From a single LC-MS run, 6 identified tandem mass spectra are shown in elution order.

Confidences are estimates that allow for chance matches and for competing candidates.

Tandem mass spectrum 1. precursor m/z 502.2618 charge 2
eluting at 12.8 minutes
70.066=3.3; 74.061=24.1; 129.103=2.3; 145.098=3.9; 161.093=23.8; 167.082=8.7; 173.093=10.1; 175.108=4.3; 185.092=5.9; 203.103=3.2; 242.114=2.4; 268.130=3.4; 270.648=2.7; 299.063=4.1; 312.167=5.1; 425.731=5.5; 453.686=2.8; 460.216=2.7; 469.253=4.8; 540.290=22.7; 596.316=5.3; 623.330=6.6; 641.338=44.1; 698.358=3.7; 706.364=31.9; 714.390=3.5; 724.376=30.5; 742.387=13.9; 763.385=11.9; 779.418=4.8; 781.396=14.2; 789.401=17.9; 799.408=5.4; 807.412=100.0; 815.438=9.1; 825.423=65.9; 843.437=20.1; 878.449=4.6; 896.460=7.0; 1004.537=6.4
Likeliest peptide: RPSGAATTTAA [almost certain]
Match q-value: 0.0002 | Protein's organism: Homo sapiens
Assigned peaks: 161.093: y2 | 469.253: b5 | 540.290: b6 | 270.648: b6(2+) | 641.338: b7 | 742.387: b8 | 843.437: b9 | 623.330: b7-H2O | 312.167: b7-H2O(2+) | 724.376: b8-H2O | 825.423: b9-H2O | 896.460: b10-H2O | 714.390: a8 | 815.438: a9 | 145.098: int(AT-CO) | 167.082: int(PS-H2O) | 173.093: int(AT) | 175.108: int(TT-CO) | 185.092: int(PS) | 203.103: int(TT) | 242.114: int(PSG) | 70.066: imm P | 74.061: imm T

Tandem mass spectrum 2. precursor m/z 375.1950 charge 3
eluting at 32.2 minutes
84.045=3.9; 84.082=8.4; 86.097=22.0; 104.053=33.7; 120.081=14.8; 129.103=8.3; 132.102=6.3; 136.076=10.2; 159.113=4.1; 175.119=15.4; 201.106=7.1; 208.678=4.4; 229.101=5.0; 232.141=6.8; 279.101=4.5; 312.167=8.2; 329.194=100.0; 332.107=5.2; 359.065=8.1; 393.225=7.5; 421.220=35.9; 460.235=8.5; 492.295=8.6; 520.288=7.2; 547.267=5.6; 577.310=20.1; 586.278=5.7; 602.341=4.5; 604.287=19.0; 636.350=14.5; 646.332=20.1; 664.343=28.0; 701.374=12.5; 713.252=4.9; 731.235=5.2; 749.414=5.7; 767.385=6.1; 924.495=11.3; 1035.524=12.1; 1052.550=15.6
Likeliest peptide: RTYVGSMPGR [almost certain]
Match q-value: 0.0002 | Protein's organism: Homo sapiens
Assigned peaks: 175.119: y1 | 232.141: y2 | 329.194: y3 | 460.235: y4 | 547.267: y5 | 604.287: y6 | 421.220: b3 | 520.288: b4 | 577.310: b5 | 664.343: b6 | 312.167: y3-NH3 | 586.278: y6-H2O | 646.332: b6-H2O | 393.225: a3 | 492.295: a4 | 636.350: a6 | 201.106: int(MP-CO) | 229.101: int(MP) | 104.053: imm M | 136.076: imm Y

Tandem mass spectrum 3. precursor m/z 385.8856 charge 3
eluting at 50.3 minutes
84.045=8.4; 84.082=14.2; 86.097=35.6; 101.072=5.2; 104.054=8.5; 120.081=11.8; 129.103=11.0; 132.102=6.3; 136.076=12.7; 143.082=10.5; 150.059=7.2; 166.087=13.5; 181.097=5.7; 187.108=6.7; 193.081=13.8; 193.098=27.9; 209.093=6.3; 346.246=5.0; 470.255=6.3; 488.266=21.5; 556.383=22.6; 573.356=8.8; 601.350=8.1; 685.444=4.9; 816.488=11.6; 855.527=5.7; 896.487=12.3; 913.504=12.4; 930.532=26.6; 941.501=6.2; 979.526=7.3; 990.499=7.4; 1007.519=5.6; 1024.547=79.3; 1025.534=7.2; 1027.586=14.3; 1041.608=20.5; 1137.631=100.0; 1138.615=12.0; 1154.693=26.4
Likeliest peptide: QPNMRLRQL [almost certain]
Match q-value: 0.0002 | Protein's organism: Homo sapiens
Assigned peaks: 132.102: y1 | 685.444: y5 | 816.488: y6 | 930.532: y7 | 1027.586: y8 | 896.487: b7 | 1024.547: b8 | 913.504: y7-NH3 | 209.093: b2-NH3 | 1007.519: b8-NH3 | 101.072: a1 | 84.045: imm Q-NH3 | 86.097: imm L/I | 104.054: imm M

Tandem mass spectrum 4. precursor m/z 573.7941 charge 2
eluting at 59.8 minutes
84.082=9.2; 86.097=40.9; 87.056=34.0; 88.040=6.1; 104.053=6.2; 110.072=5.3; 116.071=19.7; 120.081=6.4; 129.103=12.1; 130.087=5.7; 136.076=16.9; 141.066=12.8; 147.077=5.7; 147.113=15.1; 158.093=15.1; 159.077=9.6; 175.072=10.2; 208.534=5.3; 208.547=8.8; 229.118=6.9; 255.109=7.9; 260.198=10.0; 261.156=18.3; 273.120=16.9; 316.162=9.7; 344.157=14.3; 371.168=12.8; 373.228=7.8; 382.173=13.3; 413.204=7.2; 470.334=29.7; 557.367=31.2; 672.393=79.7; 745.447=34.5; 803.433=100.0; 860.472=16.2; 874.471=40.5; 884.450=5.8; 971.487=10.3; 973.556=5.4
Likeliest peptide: GTNAMDSPLLK [almost certain]
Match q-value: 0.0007 | Protein's organism: Homo sapiens
Assigned peaks: 147.113: y1 | 260.198: y2 | 470.334: y4 | 557.367: y5 | 672.393: y6 | 803.433: y7 | 874.471: y8 | 159.077: b2 | 273.120: b3 | 344.157: b4 | 129.103: y1-H2O | 130.087: y1-NH3 | 971.487: y9-NH3 | 141.066: b2-H2O | 255.109: b3-H2O | 316.162: a4 | 413.204: int(DSPL) | 84.082: imm K-NH3 | 86.097: imm L/I | 87.056: imm N | 88.040: imm D | 104.053: imm M

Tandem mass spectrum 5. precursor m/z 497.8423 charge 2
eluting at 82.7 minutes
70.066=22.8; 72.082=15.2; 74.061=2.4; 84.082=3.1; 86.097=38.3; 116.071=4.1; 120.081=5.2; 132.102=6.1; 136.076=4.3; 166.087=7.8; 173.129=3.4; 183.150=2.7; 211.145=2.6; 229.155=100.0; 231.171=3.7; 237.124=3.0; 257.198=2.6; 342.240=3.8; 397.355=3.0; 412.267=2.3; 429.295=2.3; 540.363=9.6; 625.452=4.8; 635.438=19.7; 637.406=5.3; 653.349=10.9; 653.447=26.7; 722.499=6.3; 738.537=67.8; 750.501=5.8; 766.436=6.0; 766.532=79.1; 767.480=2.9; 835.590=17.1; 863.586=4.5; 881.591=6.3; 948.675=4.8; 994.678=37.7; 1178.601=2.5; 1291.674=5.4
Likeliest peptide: RALAKLLPL [highly likely]; else AALKRLLPI [less likely]
The fragments do not clearly separate these candidates.
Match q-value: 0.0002 | Protein's organism: Homo sapiens
Assigned peaks (best match): 132.102: y1 | 229.155: y2 | 342.240: y3 | 412.267: b4 | 540.363: b5 | 653.447: b6 | 766.532: b7 | 863.586: b8 | 211.145: y2-H2O | 635.438: b6-H2O | 625.452: a6 | 738.537: a7 | 835.590: a8 | 994.678: p | 70.066: imm P | 84.082: imm K-NH3 | 86.097: imm L/I

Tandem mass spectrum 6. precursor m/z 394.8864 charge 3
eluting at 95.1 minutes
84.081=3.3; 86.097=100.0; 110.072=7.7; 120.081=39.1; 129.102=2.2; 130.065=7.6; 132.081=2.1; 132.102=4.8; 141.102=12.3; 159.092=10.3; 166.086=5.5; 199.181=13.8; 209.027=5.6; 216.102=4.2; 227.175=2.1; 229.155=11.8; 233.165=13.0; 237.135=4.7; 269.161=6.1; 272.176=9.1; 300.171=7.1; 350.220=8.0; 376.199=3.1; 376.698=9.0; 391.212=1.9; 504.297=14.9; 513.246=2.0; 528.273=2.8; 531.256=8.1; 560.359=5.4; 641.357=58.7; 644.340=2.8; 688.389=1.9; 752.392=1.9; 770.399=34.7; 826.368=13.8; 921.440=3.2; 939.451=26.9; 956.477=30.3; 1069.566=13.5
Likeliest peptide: ILWEHCIRL [almost certain]
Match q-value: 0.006 | Protein's organism: Homo sapiens
Assigned peaks: 132.102: y1 | 504.297: y4 | 641.357: y5 | 770.399: y6 | 956.477: y7 | 1069.566: y8 | 227.175: b2 | 752.392: y6-H2O | 376.698: y6-H2O(2+) | 939.451: y7-NH3 | 199.181: a2 | 272.176: int(LW-CO) | 300.171: int(LW) | 86.097: imm L/I | 110.072: imm H | 159.092: imm W

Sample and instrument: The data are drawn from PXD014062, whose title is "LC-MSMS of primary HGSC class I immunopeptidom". Organism(s): Homo sapiens. The sample: material: ovarian tumor tissue; clinical group: high-grade serous ovarian carcinoma; extract: MHC class I immunoprecipitated peptides (W6/32). Keep in mind that nobody digested this sample with a protease before measuring it. Instrument used: Q Exactive HF.